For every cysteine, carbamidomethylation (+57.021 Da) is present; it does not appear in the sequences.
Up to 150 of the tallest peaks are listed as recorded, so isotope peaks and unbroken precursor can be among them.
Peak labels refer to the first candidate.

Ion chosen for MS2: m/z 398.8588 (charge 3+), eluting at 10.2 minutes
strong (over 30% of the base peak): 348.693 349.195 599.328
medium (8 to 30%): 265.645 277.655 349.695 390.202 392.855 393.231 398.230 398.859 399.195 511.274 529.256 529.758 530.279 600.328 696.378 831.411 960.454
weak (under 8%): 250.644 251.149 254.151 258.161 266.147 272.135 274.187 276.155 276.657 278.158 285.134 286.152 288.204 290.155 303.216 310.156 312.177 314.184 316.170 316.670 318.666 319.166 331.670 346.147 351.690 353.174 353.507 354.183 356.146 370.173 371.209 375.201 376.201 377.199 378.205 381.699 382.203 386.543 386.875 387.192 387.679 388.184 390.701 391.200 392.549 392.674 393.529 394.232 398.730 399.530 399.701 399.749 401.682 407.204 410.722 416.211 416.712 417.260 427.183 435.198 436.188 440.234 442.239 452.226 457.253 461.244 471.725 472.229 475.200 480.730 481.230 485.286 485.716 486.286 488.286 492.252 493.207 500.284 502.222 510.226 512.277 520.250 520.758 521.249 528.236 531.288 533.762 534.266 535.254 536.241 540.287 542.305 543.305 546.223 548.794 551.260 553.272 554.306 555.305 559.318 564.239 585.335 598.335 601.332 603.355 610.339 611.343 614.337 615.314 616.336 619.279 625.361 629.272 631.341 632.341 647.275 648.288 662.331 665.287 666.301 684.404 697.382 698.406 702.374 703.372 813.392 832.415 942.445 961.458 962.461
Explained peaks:
y3: 393.231
y4: 530.279
y4 2+: 265.645
y5: 631.341
y5 2+: 316.170
y6: 702.374
y6 2+: 351.690
y7: 831.411
y7 2+: 416.211
y8: 960.454
y8 2+: 480.730
y9 2+: 529.256
y9 3+: 353.174
b4: 493.207
b5: 564.239
b6: 665.287
b7 2+: 401.682
y3-NH3: 376.201
y4-H2O: 512.277
y7-H2O: 813.392
y7-H2O 2+: 407.204
y8-H2O: 942.445
y8-H2O 2+: 471.725
y9-H2O 2+: 520.250
b3-H2O: 346.147
b4-H2O: 475.200
b5-H2O: 546.223
b6-H2O: 647.275
b7-H2O 2+: 392.674
p-H2O 3+: 392.855
p 3+: 398.859
internal-PEE: 356.146
internal-PEEA: 427.183
y4 2+ 13C: 266.147
y5 2+ 13C: 316.670
y9 3+ 13C: 353.507
y3 13C: 394.232
p 3+ 13C: 399.195
p 3+ 13C2: 399.530
y7 2+ 13C: 416.712
y8-H2O 2+ 13C: 472.229
y8 2+ 13C: 481.230
y9 2+ 13C: 529.758
y5 13C: 632.341
y6 13C: 703.372
y7 13C: 832.415
y8 13C: 961.458
y8 13C2: 962.461
Possible sequences:
* HPEEATHFAR (confidence 99%)
PTMs: none
Elemental formula: C52H75N17O16
Precursor error: -2.7 ppm
Intensity explained: 37%
Backbone bonds with an ion: 7 of 9
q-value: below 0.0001
Protein: O-methyltransferase family protein (MXAN_2296, Q1DA06)
Protein's organism: Myxococcus xanthus
Measured neutral mass: 1193.555 Da
Residues the ladder does not order: F8-R10
Another precursor seems to contribute: VPGGPNVR/2 at m/z 398.23, with b3 254.151, y2 274.187, y4 485.286, y5 542.305, y6 599.328, y7 696.378

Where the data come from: The sample derives from Myxococcus xanthus. Cells with biotin 100 µM and cephalexin 35 µg/ml for 4 h; RIPA lysis, streptavidin bead enrichment, on-bead trypsin digest, C18 desalting; nanoLC C18 40 min gradient, Orbitrap Exploris 480, data-dependent acquisition. Recorded for this sample: material: cells; treatment: biotin 100 µM and cephalexin 35 µg/ml; time: 4 h; medium: 1% CTT liquid medium; extract: streptavidin enrichment of biotinylated proteins, on-bead tryptic digest. Proteins were subjected to digestion with trypsin. These are HCD spectra acquired on Orbitrap Exploris 480.